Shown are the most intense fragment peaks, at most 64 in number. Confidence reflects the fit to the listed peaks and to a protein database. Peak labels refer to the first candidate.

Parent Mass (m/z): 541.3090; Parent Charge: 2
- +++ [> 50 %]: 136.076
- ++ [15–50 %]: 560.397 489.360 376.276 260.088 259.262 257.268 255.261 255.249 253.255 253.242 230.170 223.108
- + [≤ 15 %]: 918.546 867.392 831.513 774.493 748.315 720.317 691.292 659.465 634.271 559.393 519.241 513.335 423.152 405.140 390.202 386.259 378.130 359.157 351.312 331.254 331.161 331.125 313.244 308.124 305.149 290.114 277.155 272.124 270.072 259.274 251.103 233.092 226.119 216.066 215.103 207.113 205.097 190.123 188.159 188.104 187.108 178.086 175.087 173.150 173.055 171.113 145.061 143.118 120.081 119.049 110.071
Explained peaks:
* 376.276 = y1+
* 489.360 = y2+
* 560.397 = y3+
* 659.465 = y4+
* 774.493 = y5+
* 831.513 = y6+
* 918.546 = y7+
* 251.103 = b2+
* 308.124 = b3+
* 423.152 = b4+
* 233.092 = b2-H2O+
* 290.114 = b3-H2O+
* 405.140 = b4-H2O+
* 223.108 = a2+
* 143.118 = int VA-CO
* 145.061 = int SG
* 171.113 = int VA
* 173.055 = int GD
* 187.108 = int DV-CO
* 215.103 = int DV
* 260.088 = int SGD
* 272.124 = int GDV
* 359.157 = int SGDV
* 136.076 = imm Y
* 230.170 = tag ion
Candidate: YSGDVALK[+229.1629], very high, 99%
Mods: a TMT 6/10/11-plex tag on K8
Chemical formula: C46[13C]4H81N10[15N]O15
Calculated mass: 1080.6018 Da
Precursor error: +1.5 ppm
Intensity explained: 64%
Backbone bonds with an ion: 7 of 7
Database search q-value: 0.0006
Order not fixed by the main ion series: none

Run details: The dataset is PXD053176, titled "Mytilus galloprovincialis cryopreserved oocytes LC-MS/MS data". Organism: Mytilus galloprovincialis. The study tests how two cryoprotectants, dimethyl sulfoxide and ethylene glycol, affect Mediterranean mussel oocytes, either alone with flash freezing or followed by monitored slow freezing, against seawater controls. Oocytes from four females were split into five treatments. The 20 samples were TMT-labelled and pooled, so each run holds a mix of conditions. Recorded for this sample: material: oocytes; multiplexed conditions: seawater control, DMSO 1.5 M, ethylene glycol 1.5 M, each cryoprotectant with flash freezing or monitored slow freezing; fraction: 2. Proteolysis: trypsin. Instrument used: LTQ Orbitrap Elite.